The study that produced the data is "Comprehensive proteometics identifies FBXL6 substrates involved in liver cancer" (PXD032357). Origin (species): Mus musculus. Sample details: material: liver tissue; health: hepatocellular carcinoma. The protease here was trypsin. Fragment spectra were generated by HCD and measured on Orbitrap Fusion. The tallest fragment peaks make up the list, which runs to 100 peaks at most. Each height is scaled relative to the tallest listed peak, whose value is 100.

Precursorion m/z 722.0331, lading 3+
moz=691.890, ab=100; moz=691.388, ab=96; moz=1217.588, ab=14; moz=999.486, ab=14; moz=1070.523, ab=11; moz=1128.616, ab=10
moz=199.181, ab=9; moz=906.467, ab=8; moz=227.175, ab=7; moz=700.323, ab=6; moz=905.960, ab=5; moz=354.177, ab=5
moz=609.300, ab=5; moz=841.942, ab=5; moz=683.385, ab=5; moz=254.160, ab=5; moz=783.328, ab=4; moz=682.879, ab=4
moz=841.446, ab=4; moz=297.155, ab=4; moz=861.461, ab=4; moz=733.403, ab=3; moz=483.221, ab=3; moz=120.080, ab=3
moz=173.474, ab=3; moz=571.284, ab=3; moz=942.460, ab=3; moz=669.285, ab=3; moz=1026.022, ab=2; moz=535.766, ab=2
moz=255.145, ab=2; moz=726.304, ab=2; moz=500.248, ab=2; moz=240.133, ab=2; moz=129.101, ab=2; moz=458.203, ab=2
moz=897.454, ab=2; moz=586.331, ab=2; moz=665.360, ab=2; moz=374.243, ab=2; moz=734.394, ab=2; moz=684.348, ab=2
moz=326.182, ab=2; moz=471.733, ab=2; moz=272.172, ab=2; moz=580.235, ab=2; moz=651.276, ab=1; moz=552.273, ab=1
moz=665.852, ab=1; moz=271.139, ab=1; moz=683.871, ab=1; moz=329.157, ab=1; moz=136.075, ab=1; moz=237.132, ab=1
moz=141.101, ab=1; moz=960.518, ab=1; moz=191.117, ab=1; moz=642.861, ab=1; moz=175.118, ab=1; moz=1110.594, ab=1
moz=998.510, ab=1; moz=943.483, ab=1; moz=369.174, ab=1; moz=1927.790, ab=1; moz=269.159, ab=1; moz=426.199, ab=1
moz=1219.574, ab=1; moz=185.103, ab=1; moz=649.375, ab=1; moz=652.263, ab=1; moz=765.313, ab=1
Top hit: (pyro)-QK(gg)ENADPRPAVQFSNLPR, probability 0.99
PTMs: cyclisation to pyroglutamate on the N-terminus and a diglycine remnant of ubiquitin on K2
Elemental formula: C93H146N30O30
Error: -2.1 ppm
Intensity explained: 70%
Backbone bonds with an ion: 11 of 17
Order not fixed by the main ion series: Q1-K2, N4-D6, P9-A10, S14-L16
Fragment ions: imm F (120.080); y1 (175.118); y2-H2O (254.160); y2-NH3 (255.145); y2 (272.172); a2 (326.182); b2 (354.177); b3 (483.221); b4-NH3 (580.235); y5 (586.331); y11^2 (642.861); internal PRPAVQ (649.375); b5-NH3 (651.276); y12-NH3^2 (682.879); y12-NH3^2 isotope (683.385); y12^2 (691.388); y12^2 isotope (691.890); y6 (733.403); b6-H2O (765.313); b6 (783.328); y15^2 (841.446); y15^2 isotope (841.942); y7 (861.461); y16-NH3^2 (897.454); y16^2 (905.960); y16^2 isotope (906.467); y8-NH3 (943.483); y8 (960.518); y10-H2O (1110.594); y10 (1128.616)